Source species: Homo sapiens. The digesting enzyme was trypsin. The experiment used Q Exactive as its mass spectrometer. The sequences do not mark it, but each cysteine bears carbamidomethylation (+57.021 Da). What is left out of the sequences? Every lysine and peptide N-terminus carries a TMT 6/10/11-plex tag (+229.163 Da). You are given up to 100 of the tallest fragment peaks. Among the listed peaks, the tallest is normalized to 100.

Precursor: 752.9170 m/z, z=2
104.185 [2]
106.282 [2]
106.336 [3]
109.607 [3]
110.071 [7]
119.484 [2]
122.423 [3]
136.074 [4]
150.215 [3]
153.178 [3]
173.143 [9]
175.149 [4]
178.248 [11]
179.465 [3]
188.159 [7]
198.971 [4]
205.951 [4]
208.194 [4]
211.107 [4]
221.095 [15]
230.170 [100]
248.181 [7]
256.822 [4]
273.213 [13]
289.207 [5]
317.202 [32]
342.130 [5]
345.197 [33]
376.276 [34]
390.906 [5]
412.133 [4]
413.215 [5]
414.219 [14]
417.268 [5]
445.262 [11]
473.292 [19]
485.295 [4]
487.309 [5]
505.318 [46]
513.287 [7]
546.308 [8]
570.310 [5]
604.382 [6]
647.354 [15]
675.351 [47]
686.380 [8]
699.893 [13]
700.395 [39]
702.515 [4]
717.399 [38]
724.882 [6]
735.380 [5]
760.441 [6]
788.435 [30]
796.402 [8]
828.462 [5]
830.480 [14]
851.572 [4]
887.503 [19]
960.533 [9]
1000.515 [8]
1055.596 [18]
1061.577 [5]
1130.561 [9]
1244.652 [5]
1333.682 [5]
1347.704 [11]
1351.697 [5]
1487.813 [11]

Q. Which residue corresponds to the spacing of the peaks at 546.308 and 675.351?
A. Gap: 129.043 | Match: glutamate (E) | Residue mass: 129.043

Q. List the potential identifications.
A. {"SQTELPDEK": "high, 99%"}

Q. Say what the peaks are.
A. 376.276 = y1 | 505.318 = y2 | 717.399 = y4 | 830.480 = y5 | 317.202 = b1 | 445.262 = b2 | 546.308 = b3 | 675.351 = b4 | 788.435 = b5 | 1000.515 = b7 | 487.309 = y2-H2O | 289.207 = a1 | 417.268 = a2 | 647.354 = a4 | 760.441 = a5 | 342.130 = int PDE | 230.170 = whole tag

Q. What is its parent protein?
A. Ribonucleases P/MRP protein subunit POP1 (POP1, Q99575), residues 371 to 379.

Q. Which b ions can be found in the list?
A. b1, b2, b3, b4, b5 and b7.